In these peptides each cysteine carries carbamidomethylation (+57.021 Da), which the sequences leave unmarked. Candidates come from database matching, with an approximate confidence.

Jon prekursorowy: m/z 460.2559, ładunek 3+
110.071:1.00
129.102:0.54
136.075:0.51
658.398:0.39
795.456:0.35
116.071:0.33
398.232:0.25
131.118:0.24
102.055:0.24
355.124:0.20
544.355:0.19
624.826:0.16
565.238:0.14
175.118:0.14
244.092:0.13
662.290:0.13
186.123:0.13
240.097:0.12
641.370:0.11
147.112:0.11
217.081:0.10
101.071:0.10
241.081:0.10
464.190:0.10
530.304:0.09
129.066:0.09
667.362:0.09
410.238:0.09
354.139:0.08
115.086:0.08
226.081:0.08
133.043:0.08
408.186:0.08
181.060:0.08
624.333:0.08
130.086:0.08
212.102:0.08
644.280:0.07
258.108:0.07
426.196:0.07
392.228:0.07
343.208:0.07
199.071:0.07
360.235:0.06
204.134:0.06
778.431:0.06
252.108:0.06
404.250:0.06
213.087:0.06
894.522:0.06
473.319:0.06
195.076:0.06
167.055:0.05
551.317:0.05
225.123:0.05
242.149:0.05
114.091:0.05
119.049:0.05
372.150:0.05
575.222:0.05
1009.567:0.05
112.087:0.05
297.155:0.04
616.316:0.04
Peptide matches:
1. IQENVHNAIRGK 99%
Elemental formula: C58H99N21O18; Precursor mass error: -1.3 ppm; Intensity explained: 52%; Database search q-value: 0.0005; Neutral mass: 1377.746 Da; Order not fixed by the main ion series: I1-Q2, E3-N4
Interpreted peaks: 101.071: imm. Q, 102.055: imm. E, 110.071: imm. H, 112.087: imm. R-17, 129.102: y1-18, 130.086: y1-17, 147.112: y1, 186.123: y2-18, 204.134: y2, 225.123: b2-17, 242.149: b2, 343.208: y3-17, 354.139: QEN-18 internal, 360.235: y3, 372.150: QEN internal, 398.232: y7(2+), 473.319: y4, 544.355: y5, 624.333: y11-18(2+), 624.826: y11-17(2+), 641.370: y6-17, 658.398: y6, 778.431: y7-17, 795.456: y7, 894.522: y8

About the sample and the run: Sample from Equus caballus. Sample details: material: synovial fluid; extract: ProteoMiner depleted. Digestion protease: trypsin. Instrument of acquisition: Q Exactive.